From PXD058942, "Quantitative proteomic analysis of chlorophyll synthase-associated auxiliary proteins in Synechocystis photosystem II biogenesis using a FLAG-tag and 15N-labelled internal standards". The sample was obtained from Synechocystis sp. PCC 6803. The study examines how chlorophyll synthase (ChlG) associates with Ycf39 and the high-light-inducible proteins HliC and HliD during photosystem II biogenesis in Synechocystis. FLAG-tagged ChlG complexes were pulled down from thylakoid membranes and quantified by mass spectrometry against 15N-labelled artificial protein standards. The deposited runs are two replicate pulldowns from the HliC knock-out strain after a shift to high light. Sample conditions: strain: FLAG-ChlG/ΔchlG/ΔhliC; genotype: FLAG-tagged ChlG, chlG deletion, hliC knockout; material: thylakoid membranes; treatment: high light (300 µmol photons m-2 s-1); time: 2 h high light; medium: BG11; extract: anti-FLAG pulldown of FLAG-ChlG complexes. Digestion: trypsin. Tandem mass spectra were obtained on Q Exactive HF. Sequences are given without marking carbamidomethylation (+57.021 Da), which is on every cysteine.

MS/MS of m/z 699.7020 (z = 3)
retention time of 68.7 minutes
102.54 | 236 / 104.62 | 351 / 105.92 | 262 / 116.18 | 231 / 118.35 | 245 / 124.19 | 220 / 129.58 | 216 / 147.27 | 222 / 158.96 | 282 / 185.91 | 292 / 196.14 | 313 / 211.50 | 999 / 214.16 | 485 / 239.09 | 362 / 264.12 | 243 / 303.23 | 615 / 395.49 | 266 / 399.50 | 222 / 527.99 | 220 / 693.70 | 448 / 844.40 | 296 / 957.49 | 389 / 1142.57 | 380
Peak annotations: 844.40 -> y6; 957.49 -> y7; 1142.57 -> y9; 214.16 -> a2; 693.70 -> prec-H2O+++
Sequence: QIIVEQMINAIHQEFQR
Confidence: 60%
Observed mass: 2096.084 Da